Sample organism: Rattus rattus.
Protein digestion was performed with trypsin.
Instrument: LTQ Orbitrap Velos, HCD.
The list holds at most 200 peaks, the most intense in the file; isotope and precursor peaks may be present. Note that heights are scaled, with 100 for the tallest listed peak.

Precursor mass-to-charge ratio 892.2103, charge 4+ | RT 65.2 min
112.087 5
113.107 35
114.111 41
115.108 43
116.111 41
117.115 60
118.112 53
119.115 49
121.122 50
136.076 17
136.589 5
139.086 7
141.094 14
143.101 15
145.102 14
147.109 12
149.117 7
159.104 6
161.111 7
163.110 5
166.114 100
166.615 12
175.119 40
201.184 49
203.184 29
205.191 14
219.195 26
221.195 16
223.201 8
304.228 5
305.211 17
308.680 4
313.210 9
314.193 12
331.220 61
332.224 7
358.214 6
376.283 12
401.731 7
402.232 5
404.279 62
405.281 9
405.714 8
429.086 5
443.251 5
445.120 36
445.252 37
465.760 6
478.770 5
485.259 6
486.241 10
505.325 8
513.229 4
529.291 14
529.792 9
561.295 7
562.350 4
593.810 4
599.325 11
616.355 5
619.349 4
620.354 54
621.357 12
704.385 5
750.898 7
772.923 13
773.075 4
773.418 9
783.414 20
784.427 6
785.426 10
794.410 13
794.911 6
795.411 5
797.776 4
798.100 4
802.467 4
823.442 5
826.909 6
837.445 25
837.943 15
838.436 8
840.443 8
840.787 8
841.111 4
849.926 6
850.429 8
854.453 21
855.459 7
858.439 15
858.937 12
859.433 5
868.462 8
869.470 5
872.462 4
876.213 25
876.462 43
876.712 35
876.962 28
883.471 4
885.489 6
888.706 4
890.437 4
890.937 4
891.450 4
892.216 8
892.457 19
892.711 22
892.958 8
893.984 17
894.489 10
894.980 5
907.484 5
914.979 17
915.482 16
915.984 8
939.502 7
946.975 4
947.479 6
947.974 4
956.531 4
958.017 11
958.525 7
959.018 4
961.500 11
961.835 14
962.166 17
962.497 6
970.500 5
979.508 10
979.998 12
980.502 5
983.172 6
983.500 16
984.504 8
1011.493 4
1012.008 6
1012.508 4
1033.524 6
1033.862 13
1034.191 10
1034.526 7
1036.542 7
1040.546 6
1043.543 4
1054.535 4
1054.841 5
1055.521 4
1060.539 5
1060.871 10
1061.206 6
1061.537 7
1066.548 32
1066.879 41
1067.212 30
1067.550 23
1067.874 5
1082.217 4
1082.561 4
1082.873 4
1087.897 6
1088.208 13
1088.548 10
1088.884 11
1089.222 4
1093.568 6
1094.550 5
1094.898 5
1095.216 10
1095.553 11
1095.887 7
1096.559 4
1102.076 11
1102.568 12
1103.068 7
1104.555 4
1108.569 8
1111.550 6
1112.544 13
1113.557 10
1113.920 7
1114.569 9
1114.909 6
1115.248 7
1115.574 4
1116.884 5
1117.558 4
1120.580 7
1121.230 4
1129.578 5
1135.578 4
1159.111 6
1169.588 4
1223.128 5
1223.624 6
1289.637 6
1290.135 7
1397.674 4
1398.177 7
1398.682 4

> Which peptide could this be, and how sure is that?
(+304.21)-VTDYAEEK(+304.21)EIQSSNLETAM(+15.99)SVIGDRR (secure)

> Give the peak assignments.
112.09 imm R-NH3, 113.11 reporter, 114.11 reporter, 115.11 reporter, 116.11 reporter, 117.12 reporter, 118.11 reporter, 119.12 reporter, 121.12 reporter, 136.08 imm Y, 166.11 y2++, 166.62 y2++ iso1, 175.12 y1, 305.21 intact tag, 308.68 y5++, 313.21 y2-H2O, 314.19 y2-NH3, 331.22 y2, 332.22 y2 iso1, 358.21 y6++, 376.28 a1, 401.73 y7++, 402.23 y7++ iso1, 404.28 b1, 405.28 b1 iso1, 485.26 y4-H2O, 486.24 y4-NH3, 505.33 b2, 529.29 y10-CH4SO++, 529.79 y10-CH4SO++ iso1, 561.30 y10++, 562.35 int EK(+304.21), 599.33 y5-NH3, 616.36 y5, 620.35 b3, 621.36 b3 iso1, 772.92 b8++, 773.42 b8++ iso1, 783.41 b4, 784.43 b4 iso1, 785.43 y7-NH3, 802.47 y7, 837.45 b9++, 837.94 b9++ iso1, 838.44 b9++ iso2, 854.45 b5, 855.46 b5 iso1, 858.44 y16-CH4SO++, 858.94 y16-CH4SO++ iso1, 859.43 y16-CH4SO++ iso2, 876.21 precursor-CH4SO++++, 876.46 precursor-CH4SO++++ iso1, 876.71 precursor-CH4SO++++ iso2, 876.96 precursor-CH4SO++++ iso3, 885.49 b10-NH3++, 890.44 y16++, 890.94 y16++ iso1, 891.45 y16++ iso2, 892.22 precursor++++, 892.46 precursor++++ iso1, 892.71 precursor++++ iso2, 892.96 precursor++++ iso3, 893.98 b10++, 894.49 b10++ iso1, 894.98 b10++ iso2, 914.98 y17-CH4SO++, 915.48 y17-CH4SO++ iso1, 915.98 y17-CH4SO++ iso2, 946.98 y17++, 947.48 y17++ iso1, 947.97 y17++ iso2, 956.53 y9-CH4SO, 958.02 b11++, 958.53 b11++ iso1, 959.02 b11++ iso2, 979.51 y18-CH4SO++, 980.00 y18-CH4SO++ iso1, 980.50 y18-CH4SO++ iso2, 983.50 b6, 984.50 b6 iso1, 1011.49 y18++, 1012.01 y18++ iso1, 1012.51 y18++ iso2, 1036.54 b13-NH3++, 1054.84 y25+++, 1093.57 b14-NH3++, 1094.55 b7-H2O, 1102.08 b14++, 1102.57 b14++ iso1, 1103.07 b14++ iso2, 1104.56 y10-NH3, 1112.54 b7, 1113.56 b7 iso1, 1114.57 b7 iso2, 1115.57 b7 iso3, 1223.13 b16++, 1223.62 b16++ iso1

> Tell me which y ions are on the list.
y1, y2, y5, y6, y7, y10, y16, y17, y18 and y25.

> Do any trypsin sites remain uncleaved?
2, namely after K8 and R25.

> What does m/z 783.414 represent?
m/z 783.414 represents b4, namely the first 4 residues (VTDY), charge 1+.

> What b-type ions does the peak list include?
b1, b2, b3, b4, b5, b6, b7, b8, b9, b10, b11, b14 and b16.